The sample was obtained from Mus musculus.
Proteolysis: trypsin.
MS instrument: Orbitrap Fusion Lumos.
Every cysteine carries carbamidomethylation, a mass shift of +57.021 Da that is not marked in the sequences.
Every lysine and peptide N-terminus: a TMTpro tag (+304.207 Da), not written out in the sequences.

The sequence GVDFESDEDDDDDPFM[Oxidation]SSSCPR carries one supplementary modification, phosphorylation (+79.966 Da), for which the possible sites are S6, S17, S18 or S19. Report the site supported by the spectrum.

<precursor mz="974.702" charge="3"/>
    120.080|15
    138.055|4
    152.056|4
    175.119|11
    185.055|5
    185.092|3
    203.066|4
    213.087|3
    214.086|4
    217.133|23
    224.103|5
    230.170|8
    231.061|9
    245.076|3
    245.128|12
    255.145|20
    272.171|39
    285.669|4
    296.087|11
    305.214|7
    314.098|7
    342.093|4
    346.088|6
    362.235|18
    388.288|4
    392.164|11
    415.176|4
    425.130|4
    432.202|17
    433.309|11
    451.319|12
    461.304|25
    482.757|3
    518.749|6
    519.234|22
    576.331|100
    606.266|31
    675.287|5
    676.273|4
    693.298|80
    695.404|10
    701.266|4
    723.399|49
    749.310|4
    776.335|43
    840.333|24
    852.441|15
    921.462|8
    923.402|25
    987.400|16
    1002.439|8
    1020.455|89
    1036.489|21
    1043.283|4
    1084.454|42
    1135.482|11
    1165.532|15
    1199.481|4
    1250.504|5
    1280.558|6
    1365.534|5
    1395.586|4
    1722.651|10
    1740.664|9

y6 at 693.298, y7 at 840.333 and y9 at 1084.454 can be matched with the modification on S6, but not with it on S17. Checked against y5 at 606.266, y6 at 693.298 and y9 at 1084.454: S6 fits, no fit for S18. Agreement with y5 at 606.266, y6 at 693.298 and y9 at 1084.454 is found for S6 but not for S19. Result: site S6, GVDFES[Phospho]DEDDDDDPFM[Oxidation]SSSCPR.

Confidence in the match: confident
Fragment annotation: {"576.331": "b3", "1020.455": "y9-CH4SO", "693.298": "y6", "723.399": "b4", "776.335": "y7-CH4SO", "1084.454": "y9", "272.171": "y2", "606.266": "y5", "923.402": "y8-CH4SO", "461.304": "b2", "840.333": "y7", "217.133": "PF-CO internal", "519.234": "y4", "1036.489": "b7-H3PO4", "255.145": "y2-NH3", "362.235": "b1", "432.202": "y3", "987.400": "y8", "1165.532": "b8-H3PO4", "120.080": "immonium F", "852.441": "b5", "245.128": "PF internal", "175.119": "y1", "433.309": "a2", "1135.482": "y10-CH4SO", "392.164": "PFM[Oxidation] internal", "695.404": "a4", "1740.664": "b13-H3PO4", "231.061": "DD internal", "921.462": "b6-H3PO4", "305.214": "tag ion", "1280.558": "b9-H3PO4", "346.088": "DDD internal", "1250.504": "y11-CH4SO", "1365.534": "y12-CH4SO", "675.287": "y6-H2O", "676.273": "y6-NH3", "1395.586": "b10-H3PO4", "203.066": "DD-CO internal", "415.176": "y3-NH3", "1199.481": "y10", "213.087": "DP internal", "245.076": "DE internal", "185.092": "DP-CO internal"}